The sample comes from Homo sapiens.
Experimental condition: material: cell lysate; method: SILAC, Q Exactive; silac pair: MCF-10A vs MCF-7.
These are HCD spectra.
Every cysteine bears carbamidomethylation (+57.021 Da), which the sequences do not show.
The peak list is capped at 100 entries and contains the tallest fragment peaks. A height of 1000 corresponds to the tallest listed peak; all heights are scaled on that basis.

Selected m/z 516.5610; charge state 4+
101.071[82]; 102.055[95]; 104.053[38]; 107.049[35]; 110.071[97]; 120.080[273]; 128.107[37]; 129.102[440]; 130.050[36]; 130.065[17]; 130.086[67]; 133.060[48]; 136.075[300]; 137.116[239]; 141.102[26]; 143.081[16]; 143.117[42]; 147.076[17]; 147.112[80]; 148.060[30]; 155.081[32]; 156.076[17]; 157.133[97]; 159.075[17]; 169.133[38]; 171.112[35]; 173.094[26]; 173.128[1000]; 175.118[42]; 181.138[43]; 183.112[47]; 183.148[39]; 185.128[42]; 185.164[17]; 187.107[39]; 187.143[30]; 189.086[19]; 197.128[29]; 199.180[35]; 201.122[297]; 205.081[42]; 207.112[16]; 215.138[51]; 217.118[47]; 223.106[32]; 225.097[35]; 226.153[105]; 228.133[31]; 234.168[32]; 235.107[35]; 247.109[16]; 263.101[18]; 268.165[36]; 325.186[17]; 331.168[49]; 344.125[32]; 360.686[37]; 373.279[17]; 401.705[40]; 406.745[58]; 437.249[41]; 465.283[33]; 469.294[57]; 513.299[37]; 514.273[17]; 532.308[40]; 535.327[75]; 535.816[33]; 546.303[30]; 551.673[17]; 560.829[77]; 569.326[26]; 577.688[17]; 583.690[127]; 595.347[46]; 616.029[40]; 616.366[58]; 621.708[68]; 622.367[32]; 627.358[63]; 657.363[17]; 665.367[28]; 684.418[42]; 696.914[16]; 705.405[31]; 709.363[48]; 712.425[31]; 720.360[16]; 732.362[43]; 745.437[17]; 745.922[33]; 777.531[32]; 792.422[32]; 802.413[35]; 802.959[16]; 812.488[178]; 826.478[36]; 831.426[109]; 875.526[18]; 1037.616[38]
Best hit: TVNPGTKSKLPKPVQDLIK - 90%
Molecular formula: C93H163N25O27; Calculated mass: 2062.2150 Da; Share of listed intensity explained: 40%; Cleavages seen: 6 of 18; Observed mass: 2062.215 Da
Explained peaks: 147.112 = y1; 373.279 = y3; 187.143 = y3²⁺; 616.366 = y5; 812.488 = y7; 406.745 = y7²⁺; 583.690 = y16³⁺; 621.708 = y17³⁺; 201.122 = b2; 129.102 = y1-H2O; 130.086 = y1-NH3; 183.112 = b2-H2O; 173.128 = a2; 325.186 = internal-PVQ; 101.071 = imm(Q)